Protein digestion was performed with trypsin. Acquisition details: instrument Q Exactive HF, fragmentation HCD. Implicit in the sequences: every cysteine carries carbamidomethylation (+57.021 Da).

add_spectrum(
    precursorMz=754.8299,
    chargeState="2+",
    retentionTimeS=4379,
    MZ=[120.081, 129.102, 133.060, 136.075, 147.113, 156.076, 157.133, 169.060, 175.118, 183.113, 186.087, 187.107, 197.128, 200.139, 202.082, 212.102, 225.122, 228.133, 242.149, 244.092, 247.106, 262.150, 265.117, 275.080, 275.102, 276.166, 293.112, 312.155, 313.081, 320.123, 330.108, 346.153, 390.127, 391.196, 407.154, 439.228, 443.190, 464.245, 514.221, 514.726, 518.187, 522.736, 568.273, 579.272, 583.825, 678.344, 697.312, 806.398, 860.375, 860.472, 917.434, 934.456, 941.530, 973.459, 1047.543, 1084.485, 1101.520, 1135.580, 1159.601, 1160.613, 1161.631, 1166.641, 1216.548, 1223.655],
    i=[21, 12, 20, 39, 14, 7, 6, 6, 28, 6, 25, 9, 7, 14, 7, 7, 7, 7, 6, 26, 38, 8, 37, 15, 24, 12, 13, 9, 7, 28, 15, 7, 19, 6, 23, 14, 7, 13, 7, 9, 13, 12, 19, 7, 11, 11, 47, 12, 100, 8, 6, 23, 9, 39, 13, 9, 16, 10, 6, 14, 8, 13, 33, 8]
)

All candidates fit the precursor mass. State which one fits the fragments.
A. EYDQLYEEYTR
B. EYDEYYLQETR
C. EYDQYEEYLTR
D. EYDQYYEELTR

A, sequence EYDQLYEEYTR. b and y ions matched: 10 for A, 5 for B, 6 for C and 6 for D.

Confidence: 0.99
Peak assignments: 136.075 [Imm-Y] | 175.118 [y1] | 242.149 [int QL] | 244.092 [int DQ] | 265.117 [a2] | 275.102 [b2-H2O] | 276.166 [y2] | 293.112 [b2] | 390.127 [b3-H2O] | 407.154 [int YDQ] | 439.228 [y3] | 518.187 [b4-H2O] | 568.273 [y4] | 697.312 [y5] | 860.375 [y6] | 973.459 [y7] | 1084.485 [y8-NH3] | 1101.520 [y8] | 1216.548 [y9]